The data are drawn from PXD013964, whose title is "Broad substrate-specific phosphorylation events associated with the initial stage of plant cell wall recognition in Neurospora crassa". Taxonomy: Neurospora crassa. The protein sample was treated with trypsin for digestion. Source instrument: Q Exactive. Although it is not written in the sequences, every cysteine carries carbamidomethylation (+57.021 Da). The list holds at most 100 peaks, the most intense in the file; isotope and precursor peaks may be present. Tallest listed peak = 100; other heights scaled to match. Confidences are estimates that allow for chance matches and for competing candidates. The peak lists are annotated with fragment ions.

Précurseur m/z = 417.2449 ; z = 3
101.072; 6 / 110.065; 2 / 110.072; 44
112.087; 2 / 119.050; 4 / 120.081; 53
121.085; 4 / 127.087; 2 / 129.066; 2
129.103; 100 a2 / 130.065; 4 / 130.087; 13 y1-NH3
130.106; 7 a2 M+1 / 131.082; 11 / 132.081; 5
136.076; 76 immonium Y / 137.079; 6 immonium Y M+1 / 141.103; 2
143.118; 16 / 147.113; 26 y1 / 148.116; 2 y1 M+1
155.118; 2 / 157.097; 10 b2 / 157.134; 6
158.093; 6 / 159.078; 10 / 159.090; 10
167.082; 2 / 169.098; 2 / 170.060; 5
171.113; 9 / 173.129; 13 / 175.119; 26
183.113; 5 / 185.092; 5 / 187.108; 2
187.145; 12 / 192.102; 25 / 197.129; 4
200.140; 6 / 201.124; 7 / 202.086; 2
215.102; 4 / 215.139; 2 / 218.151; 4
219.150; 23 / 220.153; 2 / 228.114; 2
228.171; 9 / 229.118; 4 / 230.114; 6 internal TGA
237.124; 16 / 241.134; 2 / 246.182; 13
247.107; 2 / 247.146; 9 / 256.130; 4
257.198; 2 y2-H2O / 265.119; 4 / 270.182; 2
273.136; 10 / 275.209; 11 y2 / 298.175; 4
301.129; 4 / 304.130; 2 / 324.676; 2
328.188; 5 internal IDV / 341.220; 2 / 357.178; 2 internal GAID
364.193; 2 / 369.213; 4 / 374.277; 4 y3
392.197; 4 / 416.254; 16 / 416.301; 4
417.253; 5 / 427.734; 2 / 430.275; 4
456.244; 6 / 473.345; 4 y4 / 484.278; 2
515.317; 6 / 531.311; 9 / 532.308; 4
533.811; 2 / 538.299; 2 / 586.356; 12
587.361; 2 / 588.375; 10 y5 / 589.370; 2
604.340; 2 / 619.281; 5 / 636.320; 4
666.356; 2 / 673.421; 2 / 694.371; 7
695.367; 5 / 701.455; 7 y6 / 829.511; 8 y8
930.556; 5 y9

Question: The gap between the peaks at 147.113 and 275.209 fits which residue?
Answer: Delta = 128.096; match: lysine (K) (residue mass 128.095).

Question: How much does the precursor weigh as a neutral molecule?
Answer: Mass (neutral) 1248.713 Da, computed as (m/z − 1.00728) × 3.

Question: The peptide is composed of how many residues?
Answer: It has 12 residues.

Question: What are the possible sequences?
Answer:
  GVYTGAIDVVKK (very strong, 99%)

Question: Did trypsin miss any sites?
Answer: Count: 1. Location: after K11.